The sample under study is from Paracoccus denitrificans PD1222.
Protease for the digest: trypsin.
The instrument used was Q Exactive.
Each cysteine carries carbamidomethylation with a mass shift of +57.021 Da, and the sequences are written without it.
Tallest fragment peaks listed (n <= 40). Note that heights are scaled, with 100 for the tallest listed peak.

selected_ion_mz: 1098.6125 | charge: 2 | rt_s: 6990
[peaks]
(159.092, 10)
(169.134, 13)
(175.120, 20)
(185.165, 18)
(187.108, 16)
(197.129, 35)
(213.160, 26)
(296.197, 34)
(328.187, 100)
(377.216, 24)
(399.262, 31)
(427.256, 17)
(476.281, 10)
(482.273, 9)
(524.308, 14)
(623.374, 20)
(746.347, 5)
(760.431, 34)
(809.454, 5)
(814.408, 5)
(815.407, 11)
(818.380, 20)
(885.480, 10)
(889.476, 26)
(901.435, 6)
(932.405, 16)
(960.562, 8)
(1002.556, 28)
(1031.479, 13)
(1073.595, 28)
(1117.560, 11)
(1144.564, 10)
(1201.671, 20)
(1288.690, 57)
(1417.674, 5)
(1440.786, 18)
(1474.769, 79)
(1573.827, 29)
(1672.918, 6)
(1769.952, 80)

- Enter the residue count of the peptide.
  Number of residues: 21.

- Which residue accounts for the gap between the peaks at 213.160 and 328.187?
  Taking the difference yields 115.027, in agreement with aspartate (D), residue mass 115.027.

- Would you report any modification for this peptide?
  No reportable modification.

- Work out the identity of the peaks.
  175.120,y1+
377.216,y3+
476.281,y4+
760.431,y8+
889.476,y9+
1002.556,y10+
1073.595,y11+
1201.671,y12+
1288.690,y13+
1474.769,y14+
1573.827,y15+
1672.918,y16+
1769.952,y17+
885.480,y17++
213.160,b2+
328.187,b3+
427.256,b4+
524.308,b5+
623.374,b6+
185.165,a2+
399.262,a4+
169.134,int. VP-CO
197.129,int. VP
296.197,int. VPV
482.273,int. PVVW
159.092,imm. W

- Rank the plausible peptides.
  {"LVDVPVVWSQALEGGAVVTTR": "highly likely"}

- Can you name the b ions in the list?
  b2, b3, b4, b5 and b6.

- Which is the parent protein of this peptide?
  Linocin_M18 bacteriocin protein (Pden_4015, A1B987), residues 198 to 218.

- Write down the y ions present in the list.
  y1, y3, y4, y8, y9, y10, y11, y12, y13, y14, y15, y16 and y17.

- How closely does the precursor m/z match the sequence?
  The m/z should be 1098.6048 in theory, so the error is +7.0 ppm.